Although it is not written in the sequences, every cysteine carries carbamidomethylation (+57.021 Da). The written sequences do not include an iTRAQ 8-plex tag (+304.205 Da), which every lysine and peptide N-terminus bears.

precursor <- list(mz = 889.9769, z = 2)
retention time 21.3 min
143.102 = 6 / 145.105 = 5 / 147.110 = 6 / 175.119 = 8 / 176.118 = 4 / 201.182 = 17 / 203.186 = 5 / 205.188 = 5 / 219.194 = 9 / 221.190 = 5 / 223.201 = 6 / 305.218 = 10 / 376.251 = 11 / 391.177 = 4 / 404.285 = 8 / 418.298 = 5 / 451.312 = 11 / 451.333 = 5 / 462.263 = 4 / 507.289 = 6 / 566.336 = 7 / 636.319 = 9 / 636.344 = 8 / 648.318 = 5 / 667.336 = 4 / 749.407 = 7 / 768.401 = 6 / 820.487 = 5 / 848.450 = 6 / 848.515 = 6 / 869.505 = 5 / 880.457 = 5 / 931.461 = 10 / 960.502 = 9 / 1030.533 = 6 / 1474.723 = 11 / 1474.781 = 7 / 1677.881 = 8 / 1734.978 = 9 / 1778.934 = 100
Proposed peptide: AMEIVYSDDK
P(correct): 0.99
Theoretical neutral mass: 1777.9382 Da
Explained intensity: 47%
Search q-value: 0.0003
Measured neutral mass: 1777.939 Da
Residues the ladder does not order: S7-D8
Interpreted peaks:
143.102 = 6 = ? / 145.105 = 5 = ? / 147.110 = 6 = ? / 175.119 = 8 = ? / 176.118 = 4 = ? / 201.182 = 17 = ? / 203.186 = 5 = ? / 205.188 = 5 = ? / 219.194 = 9 = ? / 221.190 = 5 = ? / 223.201 = 6 = ? / 305.218 = 10 = ? / 376.251 = 11 = b1 / 391.177 = 4 = ? / 404.285 = 8 = ? / 418.298 = 5 = ? / 451.312 = 11 = y1 / 451.333 = 5 = ? / 462.263 = 4 = ? / 507.289 = 6 = b2 / 566.336 = 7 = y2 / 636.319 = 9 = ? / 636.344 = 8 = b3 / 648.318 = 5 = ? / 667.336 = 4 = ? / 749.407 = 7 = b4 / 768.401 = 6 = y4 / 820.487 = 5 = ? / 848.450 = 6 = ? / 848.515 = 6 = ? / 869.505 = 5 = ? / 880.457 = 5 = ? / 931.461 = 10 = y5 / 960.502 = 9 = ? / 1030.533 = 6 = y6 / 1474.723 = 11 = ? / 1474.781 = 7 = ? / 1677.881 = 8 = ? / 1734.978 = 9 = ? / 1778.934 = 100 = parent

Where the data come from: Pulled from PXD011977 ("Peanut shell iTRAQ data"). Sampled organism(s): Arachis hypogaea. Recorded for this sample: run type: fraction series; material: shell; extract: high-pH reversed-phase peptide fraction; itraq channels: mixed treatment conditions. Proteins were cut into peptides with trypsin. The instrument was TripleTOF 5600.